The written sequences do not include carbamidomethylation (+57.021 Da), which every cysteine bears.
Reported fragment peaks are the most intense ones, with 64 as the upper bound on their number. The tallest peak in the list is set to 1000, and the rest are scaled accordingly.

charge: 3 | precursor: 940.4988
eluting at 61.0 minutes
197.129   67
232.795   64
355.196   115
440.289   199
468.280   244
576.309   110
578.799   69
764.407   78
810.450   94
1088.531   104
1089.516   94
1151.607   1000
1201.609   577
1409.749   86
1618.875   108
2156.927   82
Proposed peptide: LPDQDKDYLIPLSGLPVSTYWSALK, tentative
Assignments: 197.13 is internal-PV, 355.20 is internal-PLSG, 468.28 is internal-PLSGL, 576.31 is y10^2, 1088.53 is b9, 1151.61 is y10, 1201.61 is b10, 1618.88 is y15

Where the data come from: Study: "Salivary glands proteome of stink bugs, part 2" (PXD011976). Sampled organism(s): Nezara viridula. Recorded for this sample: material: salivary glands; sex and stage: mature female; extract: soluble protein extract, trypsin digest. Digest: trypsin. Acquisition instrument: Q Exactive Plus.